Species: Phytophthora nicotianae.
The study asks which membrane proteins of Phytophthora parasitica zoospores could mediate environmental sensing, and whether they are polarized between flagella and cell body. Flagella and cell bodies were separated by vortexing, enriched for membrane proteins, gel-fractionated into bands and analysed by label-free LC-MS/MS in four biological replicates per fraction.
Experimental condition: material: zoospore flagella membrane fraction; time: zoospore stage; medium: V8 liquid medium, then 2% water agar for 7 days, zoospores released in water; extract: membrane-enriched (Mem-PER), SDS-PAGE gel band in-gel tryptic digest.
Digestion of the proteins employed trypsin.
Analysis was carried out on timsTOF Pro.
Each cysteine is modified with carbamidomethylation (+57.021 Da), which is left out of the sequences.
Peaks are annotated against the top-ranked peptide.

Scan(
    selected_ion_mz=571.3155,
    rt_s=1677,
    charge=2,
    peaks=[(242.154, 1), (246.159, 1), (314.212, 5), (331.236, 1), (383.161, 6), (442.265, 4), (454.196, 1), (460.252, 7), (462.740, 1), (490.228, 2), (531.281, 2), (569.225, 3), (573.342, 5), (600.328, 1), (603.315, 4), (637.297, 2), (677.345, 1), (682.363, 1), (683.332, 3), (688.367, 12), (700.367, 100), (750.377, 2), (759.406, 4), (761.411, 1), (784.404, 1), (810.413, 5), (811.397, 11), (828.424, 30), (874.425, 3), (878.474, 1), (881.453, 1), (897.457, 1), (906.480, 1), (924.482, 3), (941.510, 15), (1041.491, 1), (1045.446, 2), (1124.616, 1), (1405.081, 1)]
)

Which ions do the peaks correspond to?
y6 (700.367) | y7 (828.424) | y8 (941.510) | y7-NH3 (811.397) | y7-H2O (810.413) | b3 (314.212) | y5 (603.315) | b4 (442.265) | y6-NH3 (683.332) | y8-NH3 (924.482) | y4 (490.228) | y8-NH3^2+ (462.740) | y2 (246.159) | y6-H2O (682.363) | b8-H2O (878.474)

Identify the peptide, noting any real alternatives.
SLLQPLEDAR (99%)